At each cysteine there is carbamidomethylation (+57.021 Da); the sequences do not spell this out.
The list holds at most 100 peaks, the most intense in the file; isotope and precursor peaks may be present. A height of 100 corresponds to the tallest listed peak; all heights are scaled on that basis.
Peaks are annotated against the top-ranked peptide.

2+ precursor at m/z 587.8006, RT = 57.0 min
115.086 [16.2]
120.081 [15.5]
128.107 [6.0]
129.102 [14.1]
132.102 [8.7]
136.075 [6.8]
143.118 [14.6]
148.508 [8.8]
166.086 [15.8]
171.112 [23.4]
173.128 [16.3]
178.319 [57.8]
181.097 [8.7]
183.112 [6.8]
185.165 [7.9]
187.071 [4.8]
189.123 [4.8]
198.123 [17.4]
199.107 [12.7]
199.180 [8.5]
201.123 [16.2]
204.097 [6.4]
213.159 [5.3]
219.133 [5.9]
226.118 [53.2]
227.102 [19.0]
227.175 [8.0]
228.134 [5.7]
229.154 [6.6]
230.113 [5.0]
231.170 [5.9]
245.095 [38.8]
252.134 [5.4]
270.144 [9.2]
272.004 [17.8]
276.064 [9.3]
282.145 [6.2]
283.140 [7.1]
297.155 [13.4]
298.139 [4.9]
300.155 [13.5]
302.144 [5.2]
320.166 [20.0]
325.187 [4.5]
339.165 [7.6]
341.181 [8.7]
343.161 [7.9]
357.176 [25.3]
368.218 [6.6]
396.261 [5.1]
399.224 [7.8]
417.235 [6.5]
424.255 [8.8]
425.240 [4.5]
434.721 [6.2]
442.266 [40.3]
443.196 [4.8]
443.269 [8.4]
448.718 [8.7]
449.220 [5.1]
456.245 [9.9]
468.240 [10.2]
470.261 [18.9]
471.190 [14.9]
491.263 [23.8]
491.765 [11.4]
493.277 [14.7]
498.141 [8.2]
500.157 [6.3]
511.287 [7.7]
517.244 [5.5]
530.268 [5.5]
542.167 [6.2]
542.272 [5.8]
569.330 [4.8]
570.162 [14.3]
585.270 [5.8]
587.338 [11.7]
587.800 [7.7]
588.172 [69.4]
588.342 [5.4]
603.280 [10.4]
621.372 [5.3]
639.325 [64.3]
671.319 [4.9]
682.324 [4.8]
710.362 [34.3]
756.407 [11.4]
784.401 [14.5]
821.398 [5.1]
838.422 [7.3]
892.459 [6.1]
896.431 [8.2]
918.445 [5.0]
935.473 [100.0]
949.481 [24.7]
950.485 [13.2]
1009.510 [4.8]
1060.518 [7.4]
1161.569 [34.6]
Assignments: 166.086 y1 +F, 682.324 y5, 892.459 y7 +PL, 949.481 y8 +G, 226.118 b2 +PQ, 283.140 b3 +G, 493.277 b5 +PL, 621.372 b6 +K, 896.431 b8 +DC, 448.718 b8²⁺, 1009.510 b9 +I, 1060.518 y9-NH3, 530.268 y9-H2O²⁺, 198.123 a2, 587.800 precursor²⁺, 120.081 Imm-F, 449.220 b8²⁺ M+1, 950.485 y8 M+1
Putative peptide: PQGPLKDCIF [99%]
Modifications: only the fixed ones; Bonds covered: 6 of 9; Protein match: IgGFc-binding protein (FCGBP, Q9Y6R7); Neutral mass: 1173.587 Da; Cleavage: one end was not made by the enzyme; Residues the ladder does not order: P1-Q2, P4-L5, D7-C8

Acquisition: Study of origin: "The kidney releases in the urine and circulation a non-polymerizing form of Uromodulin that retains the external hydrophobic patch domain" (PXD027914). The biological source of the sample is Homo sapiens. The digesting enzyme was chymotrypsin. Fragmentation was carried out by HCD.